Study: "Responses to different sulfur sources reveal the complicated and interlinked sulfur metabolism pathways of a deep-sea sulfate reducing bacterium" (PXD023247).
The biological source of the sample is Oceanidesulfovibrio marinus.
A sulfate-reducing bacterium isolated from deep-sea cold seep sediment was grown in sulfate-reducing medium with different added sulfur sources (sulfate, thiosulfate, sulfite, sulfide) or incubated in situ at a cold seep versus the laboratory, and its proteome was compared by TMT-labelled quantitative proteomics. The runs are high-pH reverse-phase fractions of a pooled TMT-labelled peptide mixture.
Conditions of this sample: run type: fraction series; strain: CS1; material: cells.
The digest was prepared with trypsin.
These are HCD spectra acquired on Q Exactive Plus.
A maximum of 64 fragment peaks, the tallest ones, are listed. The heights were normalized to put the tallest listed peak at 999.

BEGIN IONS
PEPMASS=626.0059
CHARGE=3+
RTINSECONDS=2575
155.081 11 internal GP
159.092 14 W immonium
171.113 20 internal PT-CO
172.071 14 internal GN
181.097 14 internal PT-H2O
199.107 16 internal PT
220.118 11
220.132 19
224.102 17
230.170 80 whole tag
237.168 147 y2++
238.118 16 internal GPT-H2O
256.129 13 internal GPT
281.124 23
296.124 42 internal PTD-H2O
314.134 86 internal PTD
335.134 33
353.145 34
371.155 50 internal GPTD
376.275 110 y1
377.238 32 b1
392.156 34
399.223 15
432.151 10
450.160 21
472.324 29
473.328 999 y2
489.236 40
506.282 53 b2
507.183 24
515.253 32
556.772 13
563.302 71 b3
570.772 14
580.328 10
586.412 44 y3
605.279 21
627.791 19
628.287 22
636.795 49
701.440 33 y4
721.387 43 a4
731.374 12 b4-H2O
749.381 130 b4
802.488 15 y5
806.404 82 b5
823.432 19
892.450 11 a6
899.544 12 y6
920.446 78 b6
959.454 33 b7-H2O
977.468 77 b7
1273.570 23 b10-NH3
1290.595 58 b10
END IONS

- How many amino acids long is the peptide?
  Residue count: 13.

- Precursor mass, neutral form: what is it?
  That works out to 1874.996 Da: (m/z − 1.00728) × 3.

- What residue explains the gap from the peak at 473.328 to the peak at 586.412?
  The residue mass of leucine or isoleucine (L/I) is 113.084, which matches the gap of 113.084.

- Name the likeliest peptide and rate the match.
  (tmt)-FEGWGNGPTDIPK(tmt)
Conf.: secure
Not ruled out: nothing close

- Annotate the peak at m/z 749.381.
  The annotation at m/z 749.381 is b4, which stands for the first 4 residues (FEGW), charge 1+.

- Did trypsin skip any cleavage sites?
  Zero.

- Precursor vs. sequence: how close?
  From the calculated m/z, 626.0050, an error of +1.4 ppm follows.

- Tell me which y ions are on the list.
  y1, y2, y3, y4, y5 and y6.